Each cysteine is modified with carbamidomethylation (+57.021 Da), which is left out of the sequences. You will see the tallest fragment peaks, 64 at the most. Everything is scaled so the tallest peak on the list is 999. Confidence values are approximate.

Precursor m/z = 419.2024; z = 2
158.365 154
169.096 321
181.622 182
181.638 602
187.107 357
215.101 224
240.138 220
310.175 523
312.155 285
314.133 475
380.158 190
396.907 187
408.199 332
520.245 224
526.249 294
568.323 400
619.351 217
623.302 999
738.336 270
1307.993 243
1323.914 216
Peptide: VDPTDYK
Estimated probability: 0.98
Chemical formula: C37H56N8O14 | Matched intensity: 50% | Bonds covered: 4 of 6 | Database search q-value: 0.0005 | Taxon: Saccharomyces cerevisiae | Precursor neutral mass: 836.390 Da | Stretches of unproven order: T4-D5, Y6-K7
Labelled peaks: y2 = 310.175; y4 = 526.249; y5 = 623.302; y6 = 738.336; b2 = 215.101; b3 = 312.155; a2 = 187.107; int(DPT) = 314.133

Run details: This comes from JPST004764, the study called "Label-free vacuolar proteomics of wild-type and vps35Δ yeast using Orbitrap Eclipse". Source species: Saccharomyces cerevisiae. The sample: strain: BY4741; material: isolated vacuoles; genotype: wild type; time: stationary phase. Proteins were cut into peptides with trypsin. These are HCD spectra acquired on Orbitrap Eclipse.